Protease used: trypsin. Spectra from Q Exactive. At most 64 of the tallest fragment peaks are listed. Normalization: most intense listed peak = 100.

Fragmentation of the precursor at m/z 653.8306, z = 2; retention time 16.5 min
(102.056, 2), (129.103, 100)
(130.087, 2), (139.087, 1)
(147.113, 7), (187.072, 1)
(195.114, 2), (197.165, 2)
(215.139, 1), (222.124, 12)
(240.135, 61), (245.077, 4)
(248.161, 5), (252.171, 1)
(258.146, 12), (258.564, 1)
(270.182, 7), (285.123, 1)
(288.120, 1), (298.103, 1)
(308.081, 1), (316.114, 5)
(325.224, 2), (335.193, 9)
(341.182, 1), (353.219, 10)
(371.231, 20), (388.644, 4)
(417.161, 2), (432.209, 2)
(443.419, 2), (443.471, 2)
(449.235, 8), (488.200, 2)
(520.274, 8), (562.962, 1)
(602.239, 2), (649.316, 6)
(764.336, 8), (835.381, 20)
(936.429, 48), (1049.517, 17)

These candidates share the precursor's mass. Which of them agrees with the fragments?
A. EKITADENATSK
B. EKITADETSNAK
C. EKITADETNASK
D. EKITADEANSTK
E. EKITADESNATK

Chosen: D (EKITADEANSTK).

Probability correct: 0.99
Fragment assignments: 102.06 (a(1)), 129.10 (y(1)-H2O), 130.09 (y(1)-NH3), 147.11 (y(1)), 187.07 (internal AD), 215.14 (internal IT), 240.14 (b(2)-H2O), 245.08 (internal DE), 248.16 (y(2)), 258.15 (b(2)), 288.12 (internal TAD), 298.10 (internal ADE-H2O), 316.11 (internal ADE), 335.19 (y(3)), 353.22 (b(3)-H2O), 371.23 (b(3)), 417.16 (internal TADE), 432.21 (y(4)-NH3), 449.24 (y(4)), 520.27 (y(5)), 649.32 (y(6)), 764.34 (y(7)), 835.38 (y(8)), 936.43 (y(9)), 1049.52 (y(10))